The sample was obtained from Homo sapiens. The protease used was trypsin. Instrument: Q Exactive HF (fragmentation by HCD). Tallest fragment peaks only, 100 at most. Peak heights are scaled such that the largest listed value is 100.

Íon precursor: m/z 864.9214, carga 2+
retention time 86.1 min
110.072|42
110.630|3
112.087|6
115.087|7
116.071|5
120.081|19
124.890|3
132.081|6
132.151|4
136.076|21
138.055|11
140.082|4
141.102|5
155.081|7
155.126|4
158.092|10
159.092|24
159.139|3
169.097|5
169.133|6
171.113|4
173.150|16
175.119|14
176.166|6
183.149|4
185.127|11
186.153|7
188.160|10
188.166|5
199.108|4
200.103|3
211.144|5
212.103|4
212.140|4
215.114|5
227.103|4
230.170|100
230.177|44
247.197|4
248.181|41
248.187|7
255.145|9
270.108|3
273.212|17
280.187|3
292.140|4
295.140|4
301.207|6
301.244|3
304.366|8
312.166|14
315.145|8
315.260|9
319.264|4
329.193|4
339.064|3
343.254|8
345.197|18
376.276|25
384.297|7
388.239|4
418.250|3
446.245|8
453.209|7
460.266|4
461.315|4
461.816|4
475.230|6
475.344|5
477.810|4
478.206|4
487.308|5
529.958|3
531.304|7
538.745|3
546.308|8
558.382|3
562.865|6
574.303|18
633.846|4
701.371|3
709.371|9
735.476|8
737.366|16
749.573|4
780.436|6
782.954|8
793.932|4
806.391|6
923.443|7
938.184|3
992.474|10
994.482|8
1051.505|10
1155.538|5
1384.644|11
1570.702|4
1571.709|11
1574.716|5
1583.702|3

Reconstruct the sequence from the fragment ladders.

Precursor: m/z 864.9214; charge: 2+; neutral mass: 1727.828 Da.

y series, reading in from the C-terminus, initial value water plus a proton (19.018):
y1 175.119: +156.101 = R
y3 329.193: +154.074 = maybe G + P; order not shown
y? 806.391: +477.198 = unidentified residues
y? 992.474: +186.083 = W
y? 1155.538: +163.064 = Y
y? 1384.644: +229.106 = maybe Q + T; order not shown
From the last y ion up to MH+: 344.19 = D with the terminal +229.16

The b series goes from the N-terminus, and its starting value is a proton (1.007):
b1 345.197: +344.190 = D with the terminal +229.16
b2 446.245: +101.048 = T
b3 574.303: +128.058 = Q
b4 737.366: +163.063 = Y
b5 923.443: +186.077 = W
b6 994.482: +71.039 = A
b7 1051.505: +57.023 = G

From b 1051.505, y 329.193 and the neutral mass: 349.14 = maybe W + Y; order not shown

Combined: [+229.1629]-DTQYWAG{349.14}{154.074}R. These steps give only the mass of each gap.

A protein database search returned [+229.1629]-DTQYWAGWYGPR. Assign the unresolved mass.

Gap 349.14 -> WY (349.143)
Gap 154.074 -> GP (154.074)
Peptide mass: 1727.826 Da (calculated).

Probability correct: 99%
Fragment matches:
175.119  y1
329.193  y3
806.391  y7
992.474  y8
1155.538  y9
1384.644  y11
345.197  b1
446.245  b2
574.303  b3
737.366  b4
923.443  b5
994.482  b6
1051.505  b7
158.092  y1-NH3
255.145  y2-NH3
312.166  y3-NH3
475.230  y4-NH3
418.250  a2
546.308  a3
709.371  a4
315.145  internal WAG
478.206  internal QYW
112.087  R-NH3 immonium
136.076  Y immonium
159.092  W immonium
230.170  tag ion